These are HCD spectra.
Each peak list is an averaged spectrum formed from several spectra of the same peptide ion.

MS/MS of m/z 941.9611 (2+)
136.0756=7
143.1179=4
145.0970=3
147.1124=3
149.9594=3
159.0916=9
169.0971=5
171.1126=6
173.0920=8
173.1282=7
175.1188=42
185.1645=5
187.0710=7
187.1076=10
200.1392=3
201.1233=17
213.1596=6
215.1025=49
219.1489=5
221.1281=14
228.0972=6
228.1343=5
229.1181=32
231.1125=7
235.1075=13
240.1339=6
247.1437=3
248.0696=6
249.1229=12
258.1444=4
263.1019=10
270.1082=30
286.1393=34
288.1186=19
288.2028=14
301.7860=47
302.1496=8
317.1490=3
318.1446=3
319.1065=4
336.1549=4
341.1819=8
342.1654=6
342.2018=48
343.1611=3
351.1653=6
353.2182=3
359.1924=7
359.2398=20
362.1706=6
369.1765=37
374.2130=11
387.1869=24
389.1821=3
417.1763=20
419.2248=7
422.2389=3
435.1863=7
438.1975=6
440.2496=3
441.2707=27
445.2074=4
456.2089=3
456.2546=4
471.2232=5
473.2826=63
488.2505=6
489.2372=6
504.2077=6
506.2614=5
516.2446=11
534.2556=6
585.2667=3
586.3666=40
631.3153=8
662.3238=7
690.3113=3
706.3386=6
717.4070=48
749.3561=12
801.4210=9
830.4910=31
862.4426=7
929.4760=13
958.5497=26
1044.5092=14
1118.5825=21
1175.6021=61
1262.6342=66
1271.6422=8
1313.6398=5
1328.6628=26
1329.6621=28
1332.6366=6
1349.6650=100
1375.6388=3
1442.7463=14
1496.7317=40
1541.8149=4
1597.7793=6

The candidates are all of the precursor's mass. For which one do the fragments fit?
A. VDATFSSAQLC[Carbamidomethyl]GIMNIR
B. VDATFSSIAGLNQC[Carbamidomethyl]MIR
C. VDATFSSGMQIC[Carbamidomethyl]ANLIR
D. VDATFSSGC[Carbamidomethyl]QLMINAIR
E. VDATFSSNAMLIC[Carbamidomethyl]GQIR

It is D, VDATFSSGC[Carbamidomethyl]QLMINAIR. Per candidate, the matched b and y ions number 11 for A, 11 for B, 13 for C, 18 for D and 12 for E.

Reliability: confident
Ion assignments:
| m/z | ion |
|---|---|
| 145.0970 | int(AT-CO) |
| 173.0920 | int(AT) |
| 175.1188 | y(1) |
| 187.0710 | int(DA) |
| 187.1076 | a(2) |
| 200.1392 | int(IN-CO) |
| 215.1025 | b(2) |
| 221.1281 | int(TF-CO) |
| 228.1343 | int(IN) |
| 231.1125 | int(TF-H2O) |
| 235.1075 | int(FS) |
| 249.1229 | int(TF) |
| 258.1444 | a(3) |
| 270.1082 | int(DAT-H2O) |
| 286.1393 | b(3) |
| 288.1186 | int(DAT) |
| 288.2028 | y(2) |
| 318.1446 | int(TFS-H2O) |
| 336.1549 | int(TFS) |
| 359.1924 | a(4) |
| 359.2398 | y(3) |
| 369.1765 | b(4)-H2O |
| 387.1869 | b(4) |
| 435.1863 | int(DATF) |
| 456.2546 | y(4)-NH3 |
| 473.2826 | y(4) |
| 506.2614 | a(5) |
| 516.2446 | b(5)-H2O |
| 534.2556 | b(5) |
| 586.3666 | y(5) |
| 690.3113 | b(7)-H2O |
| 717.4070 | y(6) |
| 830.4910 | y(7) |
| 958.5497 | y(8) |
| 1118.5825 | y(9) |
| 1175.6021 | y(10) |
| 1262.6342 | y(11) |
| 1332.6366 | y(12)-NH3 |
| 1349.6650 | y(12) |
| 1496.7317 | y(13) |
| 1597.7793 | y(14) |